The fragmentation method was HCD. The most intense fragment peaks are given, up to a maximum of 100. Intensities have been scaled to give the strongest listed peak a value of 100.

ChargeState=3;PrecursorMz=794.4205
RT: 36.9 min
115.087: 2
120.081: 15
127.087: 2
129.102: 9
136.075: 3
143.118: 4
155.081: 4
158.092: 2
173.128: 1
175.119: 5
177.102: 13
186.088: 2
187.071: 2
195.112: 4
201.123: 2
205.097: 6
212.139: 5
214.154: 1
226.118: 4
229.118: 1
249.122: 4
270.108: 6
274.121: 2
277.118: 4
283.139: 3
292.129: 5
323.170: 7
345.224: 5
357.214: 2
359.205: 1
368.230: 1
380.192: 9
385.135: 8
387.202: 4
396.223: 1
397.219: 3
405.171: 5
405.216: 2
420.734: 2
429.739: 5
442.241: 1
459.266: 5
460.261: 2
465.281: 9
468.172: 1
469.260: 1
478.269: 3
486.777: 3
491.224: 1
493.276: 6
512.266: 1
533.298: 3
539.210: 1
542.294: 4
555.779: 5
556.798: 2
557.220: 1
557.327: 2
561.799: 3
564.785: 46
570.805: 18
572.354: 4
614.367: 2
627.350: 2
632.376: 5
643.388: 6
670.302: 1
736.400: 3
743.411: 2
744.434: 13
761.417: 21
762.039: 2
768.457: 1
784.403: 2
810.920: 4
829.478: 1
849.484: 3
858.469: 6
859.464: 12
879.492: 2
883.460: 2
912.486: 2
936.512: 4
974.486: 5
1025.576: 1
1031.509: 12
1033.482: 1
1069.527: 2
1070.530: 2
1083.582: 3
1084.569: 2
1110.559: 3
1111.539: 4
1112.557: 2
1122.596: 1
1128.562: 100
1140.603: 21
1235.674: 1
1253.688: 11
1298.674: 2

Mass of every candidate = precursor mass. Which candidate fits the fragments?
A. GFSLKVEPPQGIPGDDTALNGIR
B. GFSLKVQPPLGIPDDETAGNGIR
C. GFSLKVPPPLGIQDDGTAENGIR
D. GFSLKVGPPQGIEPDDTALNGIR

The answer is A.

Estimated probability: 0.99
Fragment matches:
175.119	y1
345.224	y3
459.266	y4
572.354	y5
643.388	y6
744.434	y7
859.464	y8
974.486	y9
1031.509	y10
1128.562	y11
564.785	y11 2+
1298.674	y13
810.920	y16 2+
205.097	b2
292.129	b3
405.216	b4
632.376	b6
761.417	b7
858.469	b8
429.739	b8 2+
478.269	b9 2+
1083.582	b10
542.294	b10 2+
1140.603	b11
570.805	b11 2+
1253.688	b12
627.350	b12 2+
158.092	y1-NH3
442.241	y4-NH3
1110.559	y11-H2O
1111.539	y11-NH3
555.779	y11-H2O 2+
274.121	b3-H2O
387.202	b4-H2O
614.367	b6-H2O
743.411	b7-H2O
420.734	b8-H2O 2+
469.260	b9-H2O 2+
1122.596	b11-H2O
561.799	b11-H2O 2+
1235.674	b12-H2O
177.102	a2
127.087	PG-CO internal
155.081	PG internal
173.128	SL-CO internal
186.088	QG internal
195.112	PP internal
201.123	SL internal
226.118	PQ internal
229.118	VE internal
270.108	PGD internal
283.139	PQG internal
323.170	PPQ internal
357.214	KVE internal
380.192	PPQG internal
385.135	PGDD internal
396.223	PQGI internal
493.276	PPQGI internal
557.220	PGDDTA internal
120.081	imm. F